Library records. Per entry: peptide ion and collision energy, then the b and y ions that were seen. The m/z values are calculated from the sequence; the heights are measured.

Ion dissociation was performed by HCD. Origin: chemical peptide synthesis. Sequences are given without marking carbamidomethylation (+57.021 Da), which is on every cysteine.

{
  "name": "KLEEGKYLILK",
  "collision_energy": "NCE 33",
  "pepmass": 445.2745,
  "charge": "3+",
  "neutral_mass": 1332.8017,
  "peak_list": {"147.11": [100, "y1"],"242.19": [21, "b2"],"243.69": [1, "y4^2+"],"260.20": [84, "y2"],"279.15": [1, "b5^2+"],"325.22": [5, "y5^2+"],"343.20": [1, "b6^2+"],"371.23": [11, "b3"],"373.28": [34, "y3"],"389.27": [2, "y6^2+"],"417.78": [14, "y7^2+"],"424.73": [9, "b7^2+"],"481.27": [17, "b8^2+"],"482.30": [7, "y8^2+"],"486.36": [37, "y4"],"500.27": [7, "b4"],"537.81": [27, "b9^2+"],"546.82": [11, "y9^2+"],"557.29": [13, "b5"],"594.36": [2, "b10^2+"],"603.36": [22, "y10^2+"],"649.43": [34, "y5"],"685.39": [16, "b6"],"777.52": [2, "y6"],"834.54": [6, "y7"],"848.45": [5, "b7"],"961.54": [8, "b8"],"963.59": [9, "y8"],"1074.62": [4, "b9"],"1092.63": [4, "y9"]}
}

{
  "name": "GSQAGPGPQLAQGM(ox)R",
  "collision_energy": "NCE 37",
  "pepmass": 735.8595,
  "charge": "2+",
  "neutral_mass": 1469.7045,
  "peak_list": {"145.06": [22, "b2"],"273.12": [34, "b3"],"344.16": [23, "b4"],"458.74": [52, "y8^2+"],"507.23": [31, "y4"],"535.77": [100, "y10^2+"],"564.28": [31, "y11^2+"],"578.27": [59, "y5"],"691.36": [40, "y6"],"916.47": [54, "y8"],"973.49": [39, "y9"],"1070.54": [69, "y10"],"1127.56": [41, "y11"],"1198.60": [25, "y12"]}
}

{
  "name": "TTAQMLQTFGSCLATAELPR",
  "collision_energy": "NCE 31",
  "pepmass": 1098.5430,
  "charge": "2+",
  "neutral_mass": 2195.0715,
  "peak_list": {"175.12": [13, "y1"],"203.10": [8, "b2"],"272.17": [48, "y2"],"385.26": [20, "y3"],"402.20": [15, "b4"],"533.24": [13, "b5"],"1030.54": [38, "y9"],"1117.57": [19, "y10"],"1174.59": [100, "y11"],"1321.66": [55, "y12"],"1422.70": [89, "y13"],"1550.76": [58, "y14"],"1663.85": [17, "y15"],"1794.89": [13, "y16"]}
}

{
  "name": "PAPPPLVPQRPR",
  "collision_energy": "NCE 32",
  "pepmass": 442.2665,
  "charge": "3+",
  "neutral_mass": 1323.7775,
  "peak_list": {"169.10": [17, "b2"],"175.12": [4, "y1"],"266.15": [1, "b3"],"272.17": [3, "y2"],"327.20": [6, "y5^2+"],"363.20": [1, "b4"],"376.73": [4, "y6^2+"],"428.27": [1, "y3"],"433.27": [5, "y7^2+"],"460.26": [1, "b5"],"481.80": [94, "y8^2+"],"530.32": [100, "y9^2+"],"556.33": [1, "y4"],"573.34": [1, "b6"],"578.85": [36, "y10^2+"],"614.37": [9, "y11^2+"],"653.38": [19, "y5"],"672.41": [1, "b7"],"752.45": [3, "y6"],"865.54": [2, "y7"],"962.59": [9, "y8"],"1059.64": [4, "y9"]}
}

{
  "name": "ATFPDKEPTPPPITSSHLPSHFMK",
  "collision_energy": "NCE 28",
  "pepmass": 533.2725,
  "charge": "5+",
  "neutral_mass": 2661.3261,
  "peak_list": {"147.11": [6, "y1"],"173.09": [22, "b2"],"278.15": [4, "y2"],"320.16": [2, "b3"],"361.85": [1, "y9^3+"],"373.69": [9, "y6^2+"],"424.54": [3, "y11^3+"],"425.22": [7, "y3"],"430.23": [4, "y7^2+"],"443.72": [3, "b8^2+"],"462.24": [4, "y12^3+"],"494.24": [6, "b9^2+"],"494.59": [11, "y13^3+"],"498.76": [6, "y8^2+"],"526.94": [42, "y14^3+"],"542.27": [3, "y9^2+"],"542.77": [4, "b10^2+"],"559.29": [100, "y15^3+"],"562.28": [3, "y4"],"585.79": [11, "y10^2+"],"636.31": [37, "y11^2+"],"692.86": [52, "y12^2+"],"741.38": [50, "y13^2+"],"746.37": [48, "y6"],"781.73": [4, "y21^3+"],"789.38": [12, "b7"],"789.91": [44, "y14^2+"],"790.40": [38, "b15^2+"],"838.43": [23, "y15^2+"],"839.41": [7, "b23^3+"],"859.45": [6, "y7"],"987.48": [7, "b9"]}
}

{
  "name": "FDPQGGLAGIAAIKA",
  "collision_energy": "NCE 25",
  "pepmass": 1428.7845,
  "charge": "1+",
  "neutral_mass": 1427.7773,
  "peak_list": {"473.31": [2, "y5"],"586.39": [1, "y6"],"643.41": [5, "y7"],"714.45": [3, "y8"],"715.34": [2, "b7"],"786.38": [2, "b8"],"843.40": [1, "b9"],"884.56": [1, "y10"],"941.58": [3, "y11"],"956.48": [11, "b10"],"1027.52": [8, "b11"],"1098.56": [13, "b12"],"1166.69": [100, "y13"],"1211.64": [24, "b13"],"1339.74": [6, "b14"]}
}

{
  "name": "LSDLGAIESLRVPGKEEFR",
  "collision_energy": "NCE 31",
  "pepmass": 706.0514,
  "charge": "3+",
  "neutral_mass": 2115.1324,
  "peak_list": {"175.12": [12, "y1"],"201.12": [27, "b2"],"226.12": [5, "y3^2+"],"316.15": [40, "b3"],"322.19": [11, "y2"],"429.23": [4, "b4"],"431.72": [3, "y7^2+"],"451.23": [2, "y3"],"486.26": [2, "b5"],"557.29": [4, "b6"],"559.31": [1, "y9^2+"],"615.85": [3, "y10^2+"],"659.37": [12, "y11^2+"],"723.89": [23, "y12^2+"],"765.39": [2, "y6"],"780.43": [28, "y13^2+"],"815.95": [21, "y14^2+"],"844.46": [100, "y15^2+"],"862.44": [7, "y7"],"901.00": [25, "y16^2+"],"958.52": [41, "y17^2+"],"971.52": [4, "b18^2+"],"1002.03": [41, "y18^2+"],"1254.71": [3, "b12"]}
}

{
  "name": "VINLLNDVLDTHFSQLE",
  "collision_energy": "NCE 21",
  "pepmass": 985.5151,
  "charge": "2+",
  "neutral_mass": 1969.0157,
  "peak_list": {"148.06": [4, "y1"],"213.16": [17, "b2"],"261.14": [39, "y2"],"327.20": [69, "b3"],"389.20": [19, "y3"],"440.29": [100, "b4"],"476.24": [11, "y4"],"553.37": [66, "b5"],"623.30": [10, "y5"],"667.41": [19, "b6"],"747.90": [3, "b13^2+"],"760.36": [23, "y6"],"765.88": [3, "y13^2+"],"782.44": [32, "b7"],"791.42": [5, "b14^2+"],"822.42": [3, "y14^2+"],"855.45": [60, "b15^2+"],"861.41": [30, "y7"],"879.44": [32, "y15^2+"],"881.51": [43, "b8"],"911.99": [68, "b16^2+"],"935.98": [4, "y16^2+"],"976.44": [87, "y8"],"994.59": [29, "b9"],"1089.52": [73, "y9"],"1109.62": [12, "b10"],"1188.59": [26, "y10"],"1210.67": [7, "b11"],"1303.62": [31, "y11"],"1347.73": [7, "b12"],"1417.66": [89, "y12"],"1494.80": [8, "b13"],"1530.74": [40, "y13"],"1581.83": [13, "b14"],"1643.83": [9, "y14"],"1709.89": [12, "b15"],"1757.87": [7, "y15"]}
}

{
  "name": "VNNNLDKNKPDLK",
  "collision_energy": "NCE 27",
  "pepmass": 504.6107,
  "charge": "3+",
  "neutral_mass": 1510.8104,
  "peak_list": {"147.11": [9, "y1"],"214.12": [13, "b2"],"260.20": [62, "y2"],"328.16": [2, "b3"],"357.71": [1, "y6^2+"],"421.76": [4, "y7^2+"],"442.20": [2, "b4"],"472.28": [13, "y4"],"479.27": [4, "y8^2+"],"520.78": [3, "b9^2+"],"535.81": [4, "y9^2+"],"555.29": [2, "b5"],"592.84": [7, "y10^2+"],"600.37": [2, "y5"],"626.82": [78, "b11^2+"],"649.86": [58, "y11^2+"],"670.32": [2, "b6"],"683.36": [2, "b12^2+"],"706.88": [100, "y12^2+"],"714.41": [2, "y6"],"842.51": [1, "y7"],"912.45": [1, "b8"],"957.54": [2, "y8"],"1040.55": [2, "b9"],"1184.66": [1, "y10"]}
}

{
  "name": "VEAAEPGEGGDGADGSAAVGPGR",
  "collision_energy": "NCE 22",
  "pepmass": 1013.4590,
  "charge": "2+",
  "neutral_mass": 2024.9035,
  "peak_list": {"175.12": [1, "y1"],"229.12": [3, "b2"],"300.16": [7, "b3"],"329.19": [5, "y3"],"371.19": [8, "b4"],"386.21": [24, "y4"],"485.28": [5, "y5"],"500.24": [27, "b5"],"556.32": [4, "y6"],"597.29": [1, "b6"],"627.36": [2, "y7"],"654.31": [1, "b7"],"714.39": [1, "y8"],"763.85": [100, "y18^2+"],"771.41": [6, "y9"],"783.35": [7, "b8"],"828.37": [11, "y19^2+"],"840.37": [2, "b9"],"863.89": [5, "y20^2+"],"886.44": [6, "y10"],"897.39": [1, "b10"],"899.40": [9, "y21^2+"],"957.47": [1, "y11"],"963.92": [1, "y22^2+"],"1012.42": [2, "b11"],"1069.44": [1, "b12"],"1129.52": [1, "y13"],"1140.48": [2, "b13"],"1186.54": [2, "y14"],"1243.57": [9, "y15"],"1255.51": [2, "b14"],"1372.61": [1, "y16"],"1399.56": [1, "b16"],"1429.63": [2, "y17"],"1470.60": [1, "b17"],"1526.68": [39, "y18"],"1541.64": [2, "b18"],"1640.70": [6, "b19"],"1655.73": [2, "y19"],"1697.72": [1, "b20"]}
}